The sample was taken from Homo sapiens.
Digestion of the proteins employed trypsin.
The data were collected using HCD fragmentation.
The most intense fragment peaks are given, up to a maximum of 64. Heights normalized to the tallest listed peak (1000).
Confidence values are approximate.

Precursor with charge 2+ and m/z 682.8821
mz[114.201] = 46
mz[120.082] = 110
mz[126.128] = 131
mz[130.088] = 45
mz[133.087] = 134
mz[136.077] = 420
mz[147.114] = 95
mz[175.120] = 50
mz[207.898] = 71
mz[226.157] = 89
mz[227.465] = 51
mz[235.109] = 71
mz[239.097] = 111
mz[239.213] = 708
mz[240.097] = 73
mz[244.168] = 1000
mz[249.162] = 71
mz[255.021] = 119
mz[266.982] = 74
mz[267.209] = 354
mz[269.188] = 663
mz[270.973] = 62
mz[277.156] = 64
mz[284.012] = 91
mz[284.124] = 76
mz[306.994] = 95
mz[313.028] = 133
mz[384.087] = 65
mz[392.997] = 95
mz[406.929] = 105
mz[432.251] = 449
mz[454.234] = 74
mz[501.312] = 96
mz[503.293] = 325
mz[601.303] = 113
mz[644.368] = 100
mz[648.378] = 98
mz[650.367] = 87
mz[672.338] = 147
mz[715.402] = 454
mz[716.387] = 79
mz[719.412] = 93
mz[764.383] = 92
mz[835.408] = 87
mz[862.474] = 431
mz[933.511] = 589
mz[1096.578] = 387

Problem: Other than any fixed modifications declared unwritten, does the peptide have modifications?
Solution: Yes, specifically acetylation on the N-terminus.

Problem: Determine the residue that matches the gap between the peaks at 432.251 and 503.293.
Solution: The peaks are 71.042 apart, matching alanine (A) with residue mass 71.037.

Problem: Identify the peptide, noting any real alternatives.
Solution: [Acetyl]-LLYAFAEATVPK, probability 99%

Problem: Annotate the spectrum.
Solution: y2 at 244.168 | b2 at 269.188 | y9 at 933.511 | y7 at 715.402 | b3 at 432.251 | y8 at 862.474 | immonium Y at 136.077 | y10 at 1096.578 | b4 at 503.293 | immonium F at 120.082 | y6 at 644.368 | y1 at 147.114 | y2-H2O at 226.157 | b5 at 650.367 | int. LY-CO at 249.162 | int. YA at 235.109 | int. LY at 277.156 | y1-NH3 at 130.088

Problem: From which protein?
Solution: Propionyl-CoA carboxylase beta chain, mitochondrial (PCCB, P05166), residues 415 to 426.

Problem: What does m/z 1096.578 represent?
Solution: The ion y10 accounts for m/z 1096.578: the last 10 residues (YAFAEATVPK), charge 1+.

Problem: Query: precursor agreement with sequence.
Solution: From the calculated m/z, 682.8767, an error of +8.0 ppm follows.

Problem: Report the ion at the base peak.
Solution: The peak at m/z 244.168 is assigned to y2, which represents the last 2 residues (PK), charge 1+.